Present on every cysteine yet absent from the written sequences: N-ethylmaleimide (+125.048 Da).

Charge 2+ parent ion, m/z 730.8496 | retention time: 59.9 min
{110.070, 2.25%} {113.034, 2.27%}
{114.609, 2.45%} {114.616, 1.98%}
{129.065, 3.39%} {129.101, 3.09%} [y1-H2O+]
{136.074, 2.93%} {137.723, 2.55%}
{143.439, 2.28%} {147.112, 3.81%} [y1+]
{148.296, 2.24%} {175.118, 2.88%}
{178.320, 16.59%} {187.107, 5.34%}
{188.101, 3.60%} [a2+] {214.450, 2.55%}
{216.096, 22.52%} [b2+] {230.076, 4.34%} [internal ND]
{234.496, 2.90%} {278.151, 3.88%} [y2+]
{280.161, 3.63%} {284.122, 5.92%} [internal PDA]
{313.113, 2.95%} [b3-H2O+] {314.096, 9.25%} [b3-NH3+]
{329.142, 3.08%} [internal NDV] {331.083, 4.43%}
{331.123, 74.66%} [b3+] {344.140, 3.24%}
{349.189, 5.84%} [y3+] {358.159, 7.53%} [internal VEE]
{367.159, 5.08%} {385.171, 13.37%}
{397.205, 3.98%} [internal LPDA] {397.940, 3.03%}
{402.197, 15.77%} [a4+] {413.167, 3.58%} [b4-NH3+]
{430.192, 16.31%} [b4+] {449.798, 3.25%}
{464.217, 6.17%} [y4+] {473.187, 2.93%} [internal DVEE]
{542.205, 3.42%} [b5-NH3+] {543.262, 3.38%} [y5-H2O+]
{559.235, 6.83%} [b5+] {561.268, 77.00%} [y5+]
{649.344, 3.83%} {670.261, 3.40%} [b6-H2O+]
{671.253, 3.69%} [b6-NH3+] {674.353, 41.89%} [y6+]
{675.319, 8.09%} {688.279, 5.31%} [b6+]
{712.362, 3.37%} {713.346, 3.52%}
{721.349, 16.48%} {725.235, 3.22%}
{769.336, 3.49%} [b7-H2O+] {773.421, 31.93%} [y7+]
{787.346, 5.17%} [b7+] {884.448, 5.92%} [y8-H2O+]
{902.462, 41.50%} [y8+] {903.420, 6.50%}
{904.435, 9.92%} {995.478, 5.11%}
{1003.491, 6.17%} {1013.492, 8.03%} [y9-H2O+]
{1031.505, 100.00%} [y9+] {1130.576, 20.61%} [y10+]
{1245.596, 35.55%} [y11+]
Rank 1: TNDVEEVLPDAMK [0.99]
PTMs: none
Molecular formula: C61H101N15O24S
Error: -1.2 ppm
Backbone bonds with an ion: 11 of 12
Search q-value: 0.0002
Residues whose order the peaks leave open: T1-N2

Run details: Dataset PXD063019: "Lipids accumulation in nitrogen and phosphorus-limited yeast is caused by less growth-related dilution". The study's record names Yarrowia lipolytica and Rhodotorula toruloides. Sample details: strain: IFO0880; material: cells; method: label-free data-dependent acquisition, Orbitrap Fusion Lumos. Digest: trypsin. Which fragmentation method? HCD.